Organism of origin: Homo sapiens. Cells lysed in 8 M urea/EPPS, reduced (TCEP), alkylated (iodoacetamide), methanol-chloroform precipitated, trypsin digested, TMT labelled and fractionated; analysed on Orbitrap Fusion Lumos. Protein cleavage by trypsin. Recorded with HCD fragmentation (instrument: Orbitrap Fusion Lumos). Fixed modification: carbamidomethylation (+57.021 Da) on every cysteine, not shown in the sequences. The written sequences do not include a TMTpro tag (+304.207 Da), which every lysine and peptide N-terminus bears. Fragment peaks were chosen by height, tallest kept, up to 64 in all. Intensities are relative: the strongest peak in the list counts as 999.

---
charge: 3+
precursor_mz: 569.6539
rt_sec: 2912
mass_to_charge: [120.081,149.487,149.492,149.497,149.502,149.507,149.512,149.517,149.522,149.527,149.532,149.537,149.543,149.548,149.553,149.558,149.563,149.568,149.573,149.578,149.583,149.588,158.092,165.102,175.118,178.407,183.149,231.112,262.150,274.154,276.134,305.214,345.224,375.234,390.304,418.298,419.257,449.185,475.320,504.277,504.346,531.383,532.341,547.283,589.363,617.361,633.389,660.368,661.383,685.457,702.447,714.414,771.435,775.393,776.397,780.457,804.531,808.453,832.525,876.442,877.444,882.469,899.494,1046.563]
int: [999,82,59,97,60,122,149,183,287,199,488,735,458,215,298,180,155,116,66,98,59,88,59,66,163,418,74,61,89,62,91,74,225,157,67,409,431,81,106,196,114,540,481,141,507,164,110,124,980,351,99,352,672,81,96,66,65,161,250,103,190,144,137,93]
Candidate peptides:
- NLEFQGPLEISR 99%
Modifications: only the fixed ones
Error: +4.4 ppm
Matched intensity: 40%
Bonds covered: 11 of 11
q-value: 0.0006
Protein: Vacuolar protein sorting-associated protein 37C (VPS37C, A5D8V6)
Residues: 53-64
Measured neutral mass: 1705.940 Da
Order not shown by the fragments: none
Labelled peaks:
imm(F): 120.081
y1-NH3: 158.092
y1: 175.118
y2: 262.150
tag ion: 305.214
y3: 375.234
b1: 419.257
y4: 504.277
a2: 504.346
b2: 532.341
y5: 617.361
a3: 633.389
b3: 661.383
y6: 714.414
y7: 771.435
a4: 780.457
b4: 808.453
y8-NH3: 882.469
y8: 899.494
y9: 1046.563